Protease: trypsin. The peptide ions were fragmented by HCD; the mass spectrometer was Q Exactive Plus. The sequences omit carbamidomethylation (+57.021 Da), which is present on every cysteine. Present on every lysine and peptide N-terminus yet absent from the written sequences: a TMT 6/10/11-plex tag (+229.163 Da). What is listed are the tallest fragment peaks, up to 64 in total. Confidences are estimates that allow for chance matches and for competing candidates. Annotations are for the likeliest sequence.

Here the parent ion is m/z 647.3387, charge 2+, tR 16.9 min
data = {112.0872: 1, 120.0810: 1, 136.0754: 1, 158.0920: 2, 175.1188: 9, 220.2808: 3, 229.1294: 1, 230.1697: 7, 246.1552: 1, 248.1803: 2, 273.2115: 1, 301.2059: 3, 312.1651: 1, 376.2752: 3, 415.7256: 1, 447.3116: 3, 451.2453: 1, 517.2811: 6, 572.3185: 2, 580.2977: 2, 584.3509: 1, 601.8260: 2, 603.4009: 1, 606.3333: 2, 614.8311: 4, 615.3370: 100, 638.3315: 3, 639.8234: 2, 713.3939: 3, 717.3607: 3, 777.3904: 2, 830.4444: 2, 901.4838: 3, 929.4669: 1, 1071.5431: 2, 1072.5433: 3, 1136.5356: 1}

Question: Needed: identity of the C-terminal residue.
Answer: That is arginine (R).

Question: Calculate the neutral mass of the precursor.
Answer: The expression (m/z − 1.00728) × 2 evaluates to 1292.663 Da.

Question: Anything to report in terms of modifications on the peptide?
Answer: Yes. Present: oxidation on M8.

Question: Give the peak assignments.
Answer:
ion	m/z
y1	175.1188
y2	246.1552
y7	777.3904
b1	301.2059
b3	517.2811
b5	717.3607
b6	830.4444
b7	901.4838
y1-NH3	158.0920
y2-NH3	229.1294
y6-CH4SO	584.3509
y7-CH4SO	713.3939
y9-CH4SO	929.4669
a1	273.2115
precursor-CH4SO++	615.3370
precursor-H2O++	638.3315
R-NH3 immonium	112.0872
intact tag	230.1697

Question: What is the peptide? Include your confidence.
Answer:
1) ATDEALAM[Oxidation]AR (secure)

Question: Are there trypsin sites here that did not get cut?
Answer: No missed cleavages.

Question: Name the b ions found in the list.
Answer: b1, b3, b5, b6 and b7.